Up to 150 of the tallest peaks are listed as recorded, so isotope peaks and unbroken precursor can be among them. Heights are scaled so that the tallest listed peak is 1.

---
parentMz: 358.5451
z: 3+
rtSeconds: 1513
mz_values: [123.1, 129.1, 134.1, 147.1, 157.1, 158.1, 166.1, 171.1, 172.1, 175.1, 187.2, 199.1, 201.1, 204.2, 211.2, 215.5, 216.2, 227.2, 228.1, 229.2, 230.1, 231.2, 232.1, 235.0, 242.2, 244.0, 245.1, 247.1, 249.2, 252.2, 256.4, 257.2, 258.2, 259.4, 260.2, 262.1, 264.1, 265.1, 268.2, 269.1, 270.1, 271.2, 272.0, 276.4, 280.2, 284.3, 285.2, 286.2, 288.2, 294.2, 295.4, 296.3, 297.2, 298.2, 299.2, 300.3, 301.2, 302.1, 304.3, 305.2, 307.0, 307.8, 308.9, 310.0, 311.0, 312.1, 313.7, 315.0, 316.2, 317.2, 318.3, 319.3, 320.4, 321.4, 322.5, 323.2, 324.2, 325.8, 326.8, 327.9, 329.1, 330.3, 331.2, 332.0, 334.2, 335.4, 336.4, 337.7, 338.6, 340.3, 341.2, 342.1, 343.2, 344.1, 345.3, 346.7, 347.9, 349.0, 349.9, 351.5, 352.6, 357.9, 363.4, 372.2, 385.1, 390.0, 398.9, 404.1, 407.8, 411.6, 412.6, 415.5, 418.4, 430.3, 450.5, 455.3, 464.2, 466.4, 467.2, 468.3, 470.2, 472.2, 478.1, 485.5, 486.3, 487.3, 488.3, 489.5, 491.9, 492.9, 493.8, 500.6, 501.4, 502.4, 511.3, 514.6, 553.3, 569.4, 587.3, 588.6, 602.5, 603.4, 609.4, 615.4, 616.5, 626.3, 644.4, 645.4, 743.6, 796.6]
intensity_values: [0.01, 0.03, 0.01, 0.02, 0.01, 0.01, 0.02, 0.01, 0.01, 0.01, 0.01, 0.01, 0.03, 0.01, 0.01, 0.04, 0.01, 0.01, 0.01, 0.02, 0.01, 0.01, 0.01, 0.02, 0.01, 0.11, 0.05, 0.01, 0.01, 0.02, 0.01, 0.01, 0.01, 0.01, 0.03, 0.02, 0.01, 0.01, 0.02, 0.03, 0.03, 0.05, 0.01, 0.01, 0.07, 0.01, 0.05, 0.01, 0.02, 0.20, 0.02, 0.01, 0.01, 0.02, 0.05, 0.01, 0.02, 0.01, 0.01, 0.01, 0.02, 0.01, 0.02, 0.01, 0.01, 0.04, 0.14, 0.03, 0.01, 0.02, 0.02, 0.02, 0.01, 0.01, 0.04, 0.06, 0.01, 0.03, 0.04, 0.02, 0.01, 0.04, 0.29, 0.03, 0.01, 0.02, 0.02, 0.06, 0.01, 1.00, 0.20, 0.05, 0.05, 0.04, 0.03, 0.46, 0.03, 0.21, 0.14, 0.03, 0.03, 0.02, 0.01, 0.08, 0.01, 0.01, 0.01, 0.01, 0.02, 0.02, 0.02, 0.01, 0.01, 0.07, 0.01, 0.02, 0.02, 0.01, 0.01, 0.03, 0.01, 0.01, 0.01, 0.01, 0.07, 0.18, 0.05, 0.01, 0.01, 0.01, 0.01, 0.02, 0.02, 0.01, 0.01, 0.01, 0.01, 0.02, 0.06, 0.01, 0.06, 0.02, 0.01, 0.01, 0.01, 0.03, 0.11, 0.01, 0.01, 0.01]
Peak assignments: y2 +LK at 260.2, y3 +A at 331.2, y4 +V at 430.3, y5 +G at 487.3, b4 at 486.3, b5 +T at 587.3, b5++ at 294.2, b6 +G at 644.4, b7++ +V at 372.2, y1-H2O at 129.1, b3-NH3 at 340.3, b4-H2O at 468.3, b6-H2O at 626.3, b6-H2O++ at 313.7, y5++ or b4++ at 244.0, y5 M+1 at 488.3, b6 M+1 at 645.4
Plausible peptides:
1. KLDETGVALK (firm)
PTMs: none | Elemental formula: C47H84N12O16 | Theoretical neutral mass: 1072.6128 Da | Intensity explained: 42% | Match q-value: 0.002 | From protein: DNA topoisomerase 2-beta (TOP2B, Q02880) | Position in protein: 299-308 | Measured neutral mass: 1072.613 Da | Order not fixed by the main ion series: K1-E4, L9-K10

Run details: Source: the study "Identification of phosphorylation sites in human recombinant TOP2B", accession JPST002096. Biological source: Homo sapiens. Proteins were proteolysed with trypsin. The spectra were recorded with CID fragmentation. MS2 resolution: low (0.5 m/z tolerance).